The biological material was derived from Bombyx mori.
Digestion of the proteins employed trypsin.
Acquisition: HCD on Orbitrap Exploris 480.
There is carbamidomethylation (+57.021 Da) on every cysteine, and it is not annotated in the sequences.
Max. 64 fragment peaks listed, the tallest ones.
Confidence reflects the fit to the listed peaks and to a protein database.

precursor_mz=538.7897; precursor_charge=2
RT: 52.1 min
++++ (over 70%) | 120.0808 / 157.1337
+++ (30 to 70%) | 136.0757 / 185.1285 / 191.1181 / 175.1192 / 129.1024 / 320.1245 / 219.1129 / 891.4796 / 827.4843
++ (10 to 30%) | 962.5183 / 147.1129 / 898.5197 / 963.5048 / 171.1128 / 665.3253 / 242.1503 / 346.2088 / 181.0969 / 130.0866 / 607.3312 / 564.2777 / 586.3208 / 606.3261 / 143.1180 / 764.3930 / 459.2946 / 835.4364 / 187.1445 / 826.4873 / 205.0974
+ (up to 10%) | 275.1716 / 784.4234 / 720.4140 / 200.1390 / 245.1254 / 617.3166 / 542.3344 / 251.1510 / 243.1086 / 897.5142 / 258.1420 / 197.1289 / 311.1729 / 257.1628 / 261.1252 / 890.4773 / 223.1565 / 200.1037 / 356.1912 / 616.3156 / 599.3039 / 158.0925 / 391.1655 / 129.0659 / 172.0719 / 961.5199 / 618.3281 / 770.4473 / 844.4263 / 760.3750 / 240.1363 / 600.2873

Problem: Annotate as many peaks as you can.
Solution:
mz,ion
136.0757,Imm-Y
143.1180,a2
158.0925,y1-NH3
171.1128,b2
175.1192,y1
200.1037,internal GAA
242.1503,b3
564.2777,y4
665.3253,y5
764.3930,y6
835.4364,y7

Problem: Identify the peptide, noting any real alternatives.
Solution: LGAAVTPYER
Confidence: very strong, 99%
Alternative assignments: -

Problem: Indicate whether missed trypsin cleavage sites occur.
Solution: No missed cleavages.

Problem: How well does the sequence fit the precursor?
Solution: theoretical_mz=538.7904; error=-1.3 ppm.

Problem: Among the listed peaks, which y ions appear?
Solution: y1, y4, y5, y6 and y7.

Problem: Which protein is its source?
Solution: Large subunit GTPase 1 homolog (101742911, A0A8R1WPF4), residues 141 to 150.